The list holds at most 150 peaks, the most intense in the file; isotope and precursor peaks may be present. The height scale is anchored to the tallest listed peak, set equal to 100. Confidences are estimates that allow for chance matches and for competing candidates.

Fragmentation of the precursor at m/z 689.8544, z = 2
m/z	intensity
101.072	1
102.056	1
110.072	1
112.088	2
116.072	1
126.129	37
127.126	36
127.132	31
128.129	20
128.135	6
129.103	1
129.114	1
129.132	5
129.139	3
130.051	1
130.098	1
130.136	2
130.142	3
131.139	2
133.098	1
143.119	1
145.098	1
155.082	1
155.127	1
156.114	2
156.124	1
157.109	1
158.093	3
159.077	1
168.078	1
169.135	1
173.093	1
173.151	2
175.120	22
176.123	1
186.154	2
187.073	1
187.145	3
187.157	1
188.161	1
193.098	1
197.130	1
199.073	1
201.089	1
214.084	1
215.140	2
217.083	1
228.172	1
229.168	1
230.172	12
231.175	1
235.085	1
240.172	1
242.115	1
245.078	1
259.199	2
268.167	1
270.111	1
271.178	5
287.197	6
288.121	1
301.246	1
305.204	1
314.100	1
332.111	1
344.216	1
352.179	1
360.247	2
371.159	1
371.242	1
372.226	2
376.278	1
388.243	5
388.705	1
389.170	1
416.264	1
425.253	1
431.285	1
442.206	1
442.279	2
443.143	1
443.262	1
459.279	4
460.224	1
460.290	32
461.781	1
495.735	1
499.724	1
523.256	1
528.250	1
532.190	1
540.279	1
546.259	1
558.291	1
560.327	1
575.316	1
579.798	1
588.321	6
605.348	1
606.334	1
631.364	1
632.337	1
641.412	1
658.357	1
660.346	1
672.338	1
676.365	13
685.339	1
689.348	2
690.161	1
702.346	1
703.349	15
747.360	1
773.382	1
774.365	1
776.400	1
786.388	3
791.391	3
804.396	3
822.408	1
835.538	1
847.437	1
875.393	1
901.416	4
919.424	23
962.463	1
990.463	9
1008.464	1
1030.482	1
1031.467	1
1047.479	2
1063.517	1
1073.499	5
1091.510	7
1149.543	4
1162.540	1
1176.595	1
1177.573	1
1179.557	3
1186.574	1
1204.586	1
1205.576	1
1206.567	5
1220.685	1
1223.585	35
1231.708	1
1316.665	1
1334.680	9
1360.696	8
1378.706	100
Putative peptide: [TMT6plex]-GTAEDTDATIR
Reliability: secure
Competing matches: -
PTMs: a TMT 6/10/11-plex tag on the N-terminus
Elemental formula: C53[13C]4H96N15[15N]O23
Precursor error: +0.3 ppm
Share of listed intensity explained: 80%
Bond coverage: 9 of 10
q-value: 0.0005
Protein match: ABC transporter substrate-binding protein (ttg2D, Q0K680)
Observed mass: 1377.694 Da
Order not fixed by the main ion series: G1-T2
Matched peaks: 102.06 is imm. E; 112.09 is imm. R-NH3; 126.13 is tag reporter; 127.13 is tag reporter; 127.13 is tag reporter; 128.13 is tag reporter; 128.14 is tag reporter; 129.11 is imm. R; 129.13 is tag reporter; 129.14 is tag reporter; 130.14 is tag reporter; 130.14 is tag reporter; 131.14 is tag reporter; 145.10 is int TA-CO; 155.08 is int TA-H2O; 157.11 is y1-H2O; 158.09 is y1-NH3; 159.08 is int DA-CO; 173.09 is int TA; 175.12 is y1; 176.12 is y1 isotope; 187.07 is int DA; 187.15 is int TI-CO; 197.13 is int TI-H2O; 199.07 is int DT-H2O; 201.09 is int AE; 215.14 is int TI; 217.08 is int DT; 230.17 is cleaved tag; 231.18 is cleaved tag isotope; 245.08 is int ED; 259.20 is a1; 270.11 is int TDA-H2O; 271.18 is y2-NH3; 288.12 is int TDA; 314.10 is int DTD-H2O; 332.11 is int DTD; 360.25 is a2; 371.24 is y3-H2O; 372.23 is y3-NH3; 388.24 is b2; 389.17 is int TDAT; 431.29 is a3; 442.28 is y4-H2O; 443.26 is y4-NH3; 459.28 is b3; 460.29 is y4; 558.29 is y5-NH3; 560.33 is a4; 575.32 is y5; 588.32 is b4; 658.36 is y6-H2O; 676.37 is y6; 685.34 is b5-H2O; 703.35 is b5; 773.38 is y7-H2O; 774.37 is y7-NH3; 776.40 is a6; 786.39 is b6-H2O; 791.39 is y7; 804.40 is b6; 901.42 is b7-H2O; 919.42 is b7; 962.46 is a8; 990.46 is b8; 1063.52 is a9; 1073.50 is b9-H2O; 1091.51 is b9; 1176.60 is a10; 1186.57 is b10-H2O; 1204.59 is b10; 1378.71 is precursor

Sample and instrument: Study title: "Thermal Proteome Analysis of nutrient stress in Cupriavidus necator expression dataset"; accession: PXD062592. The sample analysed here came from Cupriavidus necator H16. Recorded for this sample: strain: H16; material: cells. The protease here was trypsin. Mass spectrometer used: Q Exactive. Where isotope peaks gave a fragment's charge, it was converted to its singly charged m/z.